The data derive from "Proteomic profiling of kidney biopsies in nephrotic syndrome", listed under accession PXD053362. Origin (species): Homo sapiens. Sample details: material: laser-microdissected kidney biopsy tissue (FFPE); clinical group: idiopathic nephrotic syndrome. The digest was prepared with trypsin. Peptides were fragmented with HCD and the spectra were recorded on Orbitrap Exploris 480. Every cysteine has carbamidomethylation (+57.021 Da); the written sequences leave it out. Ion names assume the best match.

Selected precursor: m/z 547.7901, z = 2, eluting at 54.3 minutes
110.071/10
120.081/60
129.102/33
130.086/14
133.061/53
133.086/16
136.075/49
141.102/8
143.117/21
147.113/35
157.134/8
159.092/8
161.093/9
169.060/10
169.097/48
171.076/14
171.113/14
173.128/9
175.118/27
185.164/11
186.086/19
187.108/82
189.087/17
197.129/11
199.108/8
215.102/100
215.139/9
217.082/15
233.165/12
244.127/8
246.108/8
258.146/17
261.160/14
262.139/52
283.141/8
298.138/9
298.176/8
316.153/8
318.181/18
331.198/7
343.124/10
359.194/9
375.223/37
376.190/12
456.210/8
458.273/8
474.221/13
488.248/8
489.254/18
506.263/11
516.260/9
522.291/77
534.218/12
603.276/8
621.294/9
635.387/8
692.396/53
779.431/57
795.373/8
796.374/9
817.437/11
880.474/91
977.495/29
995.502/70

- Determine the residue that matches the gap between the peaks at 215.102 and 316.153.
  Peak-to-peak difference 101.051; matches threonine (T), residue mass 101.048.

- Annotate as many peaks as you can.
  147.113: y1 +K, 262.139: y2 +D, 375.223: y3 +L, 522.291: y4 +F, 692.396: y6 +GI, 779.431: y7 +S, 880.474: y8 +T, 995.502: y9 +D, 215.102: b2 +VD, 316.153: b3 +T, 129.102: y1-H2O, 130.086: y1-NH3, 244.127: y2-H2O, 977.495: y9-H2O, 489.254: y9-H2O++, 298.138: b3-H2O, 187.108: a2, 143.117: internal GI-CO, 161.093: internal TS-CO, 171.076: internal TS-H2O, 171.113: internal GI, 189.087: internal TS, 217.082: internal DT, 233.165: internal IF-CO, 246.108: internal TSG, 258.146: internal SGI, 261.160: internal IF, 318.181: internal GIF, 359.194: internal TSGI, 120.081: immonium F

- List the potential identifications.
  * VDTSGIFLDK | 99%

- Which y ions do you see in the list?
  y1, y2, y3, y4, y6, y7, y8 and y9.